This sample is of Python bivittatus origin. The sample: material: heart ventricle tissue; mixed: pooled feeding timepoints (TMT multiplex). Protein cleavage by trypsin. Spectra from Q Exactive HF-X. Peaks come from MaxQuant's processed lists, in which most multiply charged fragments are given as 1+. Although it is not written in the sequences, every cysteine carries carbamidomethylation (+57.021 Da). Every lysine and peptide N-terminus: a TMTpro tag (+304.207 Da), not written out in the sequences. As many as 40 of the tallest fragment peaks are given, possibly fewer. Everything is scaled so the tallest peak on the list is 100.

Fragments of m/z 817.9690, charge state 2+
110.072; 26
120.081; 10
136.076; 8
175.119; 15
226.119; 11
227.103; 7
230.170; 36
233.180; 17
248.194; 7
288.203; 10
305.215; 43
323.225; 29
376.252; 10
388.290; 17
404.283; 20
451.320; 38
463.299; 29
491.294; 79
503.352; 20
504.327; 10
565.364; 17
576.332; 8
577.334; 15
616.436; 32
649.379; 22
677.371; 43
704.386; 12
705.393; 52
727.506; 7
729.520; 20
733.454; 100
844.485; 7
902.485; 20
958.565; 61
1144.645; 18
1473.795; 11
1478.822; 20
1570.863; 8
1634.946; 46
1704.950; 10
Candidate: WWPQPANK
ID confidence: very strong
Modified residues: only the fixed ones
Formula: C66[13C]14H117N15[15N]4O17
Theoretical neutral mass: 1633.9226 Da
Error: +0.5 ppm
Bond coverage: 5 of 7
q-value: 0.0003
Order not shown by the fragments: P3-Q4, P5-A6
Matched peaks: PQ internal = 226.119, cleaved tag = 305.215, y1 = 451.320, a1 = 463.299, b1 = 491.294, y2 = 565.364, a2 = 649.379, b2 = 677.371, y4 = 733.454, y5-NH3 = 844.485, b4 = 902.485, y6 = 958.565, y7 = 1144.645